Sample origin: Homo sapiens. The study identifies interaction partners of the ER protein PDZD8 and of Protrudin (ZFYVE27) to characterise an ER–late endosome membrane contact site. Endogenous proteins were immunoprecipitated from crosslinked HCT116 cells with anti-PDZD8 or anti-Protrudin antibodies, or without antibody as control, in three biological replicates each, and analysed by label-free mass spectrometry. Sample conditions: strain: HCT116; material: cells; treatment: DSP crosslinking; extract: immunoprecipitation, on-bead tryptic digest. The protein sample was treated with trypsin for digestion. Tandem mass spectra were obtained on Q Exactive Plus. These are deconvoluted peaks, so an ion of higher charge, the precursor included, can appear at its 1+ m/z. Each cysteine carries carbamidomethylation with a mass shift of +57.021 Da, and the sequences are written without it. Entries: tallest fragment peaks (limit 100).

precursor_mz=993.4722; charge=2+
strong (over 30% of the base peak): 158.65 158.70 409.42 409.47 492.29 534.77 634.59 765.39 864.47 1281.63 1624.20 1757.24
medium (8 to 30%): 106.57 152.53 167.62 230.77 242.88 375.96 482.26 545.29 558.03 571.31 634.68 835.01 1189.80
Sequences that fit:
1. LSGSSLCSGSWVSADGFLR, probability 90%
Modifications: only the fixed ones | Mass error: -0.7 ppm | Share of listed intensity explained: 24% | Source protein: Pre-mRNA-processing factor 40 homolog A (PRPF40A, O75400) | Neutral mass: 1984.930 Da | Order not shown by the fragments: L1-L6, S8-W11, S13-D15, G16-R19
Peak annotations:
492.29	y4
545.29	b6
765.39	y7
864.47	y8
1281.63	y12